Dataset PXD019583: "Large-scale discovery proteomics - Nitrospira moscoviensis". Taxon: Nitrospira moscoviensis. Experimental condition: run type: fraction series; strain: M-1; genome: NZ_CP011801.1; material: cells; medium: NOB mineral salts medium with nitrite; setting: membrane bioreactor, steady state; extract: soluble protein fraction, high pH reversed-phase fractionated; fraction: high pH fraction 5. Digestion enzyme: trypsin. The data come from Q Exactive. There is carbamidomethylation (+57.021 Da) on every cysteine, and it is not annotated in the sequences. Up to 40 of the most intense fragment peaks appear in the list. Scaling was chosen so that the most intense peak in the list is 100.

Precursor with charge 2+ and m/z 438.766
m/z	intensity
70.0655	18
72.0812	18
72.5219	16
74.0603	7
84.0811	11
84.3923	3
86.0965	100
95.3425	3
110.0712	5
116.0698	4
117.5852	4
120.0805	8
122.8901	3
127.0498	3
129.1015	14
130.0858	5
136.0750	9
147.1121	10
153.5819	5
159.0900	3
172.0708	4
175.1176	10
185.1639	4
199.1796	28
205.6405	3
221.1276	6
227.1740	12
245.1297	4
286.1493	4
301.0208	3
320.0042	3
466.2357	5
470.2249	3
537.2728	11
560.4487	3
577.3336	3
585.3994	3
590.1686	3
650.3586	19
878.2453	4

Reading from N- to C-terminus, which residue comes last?
Arginine, R.

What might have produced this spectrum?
{"LLLAYQR": 0.95}

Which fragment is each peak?
175.1176,y1
466.2357,y3
537.2728,y4
650.3586,y5
227.1740,b2
286.1493,y2-NH3
199.1796,a2
86.0965,immonium L/I
136.0750,immonium Y

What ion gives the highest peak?
m/z 86.0965 is assigned as immonium L/I, that is, the immonium ion of leucine or isoleucine.